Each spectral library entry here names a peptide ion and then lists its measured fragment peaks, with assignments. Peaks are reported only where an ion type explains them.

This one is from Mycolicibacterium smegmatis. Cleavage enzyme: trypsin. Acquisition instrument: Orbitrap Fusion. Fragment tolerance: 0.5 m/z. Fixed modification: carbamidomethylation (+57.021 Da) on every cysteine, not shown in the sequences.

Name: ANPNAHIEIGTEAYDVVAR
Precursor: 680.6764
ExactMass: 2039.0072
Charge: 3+
mz: [136.1, 175.2, 186.1, 199.2, 345.2, 444.3, 445.2, 468.2, 559.4, 619.2, 650.8, 722.4, 775.5, 793.4, 928.2, 1322.7]
intensity: [66.2, 66.8, 100.0, 53.6, 49.1, 82.1, 33.1, 40.0, 51.8, 33.0, 33.8, 71.1, 39.2, 77.4, 46.7, 35.1]
ann: ["immonium Y", "y1", "b2", "b4^2", "y3", "y4", "y4+i", "b5", "y5", "y17^3", "b13-H2O^2", "y6", "y7-H2O", "y7", "y17^2", "y12"]
Match probability: 99%

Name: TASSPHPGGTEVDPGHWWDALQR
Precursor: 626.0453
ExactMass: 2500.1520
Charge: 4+
mz: [145.1, 159.1, 173.1, 175.1, 303.1, 416.4, 487.3, 488.3, 556.4, 585.0, 602.3, 633.5, 678.4, 788.5, 789.5, 961.2, 974.5, 975.4, 1111.6, 1265.6, 1266.6]
intensity: [100.0, 15.1, 36.3, 15.4, 6.1, 7.8, 25.8, 9.2, 34.4, 15.3, 16.8, 75.8, 6.2, 39.2, 11.7, 30.4, 42.9, 19.8, 5.4, 16.6, 14.8]
ann: ["a2", "immonium W", "b2", "y1", "y2", "y3", "y4", "y4+i", "y8^2", "y9^2", "y5", "y10^2", "b7", "y6", "y6+i", "y17^2", "y7", "y7+i", "y8", "y10", "y10+i"]
Match probability: 99%

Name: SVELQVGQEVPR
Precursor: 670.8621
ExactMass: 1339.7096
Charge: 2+
mz: [157.2, 159.1, 175.1, 187.2, 288.2, 298.1, 316.1, 685.4, 686.4, 784.5, 894.4, 912.5]
intensity: [40.6, 67.6, 100.0, 54.3, 27.5, 57.8, 43.7, 43.2, 24.5, 36.1, 15.3, 27.2]
ann: ["y1-H2O", "a2", "y1", "b2", "a3", "b3-H2O", "b3", "y6", "y6+i", "y7", "y8-H2O", "y8"]
Match probability: 99%

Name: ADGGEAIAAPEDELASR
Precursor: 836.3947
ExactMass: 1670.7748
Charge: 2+
mz: [175.2, 244.1, 283.0, 301.1, 412.2, 430.1, 501.1, 575.3, 690.5, 916.5, 987.5, 1058.6, 1059.6, 1171.7, 1172.6]
intensity: [27.5, 24.4, 13.6, 13.5, 15.7, 20.1, 14.0, 11.7, 9.7, 48.2, 32.7, 100.0, 74.0, 17.7, 13.0]
ann: ["y1", "b3", "b4-H2O", "b4", "b5-H2O", "b5", "b6", "y5", "y6", "y8", "y9", "y10", "y10+i", "y11", "y11+i"]
Match probability: 99%

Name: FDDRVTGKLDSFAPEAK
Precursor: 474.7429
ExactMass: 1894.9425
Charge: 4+
mz: [120.2, 129.2, 147.1, 218.1, 222.8, 347.2, 444.2, 445.3, 515.3, 617.7, 632.4, 749.4, 864.5]
intensity: [100.0, 93.4, 52.4, 75.8, 33.7, 19.3, 86.8, 21.9, 26.1, 32.1, 25.5, 17.1, 16.3]
ann: ["immonium F", "y1-H2O", "y1", "y2", "y4^2", "y3", "y4", "y4+i", "y5", "b11^2", "y12^2", "y7", "y8"]
Match probability: 99%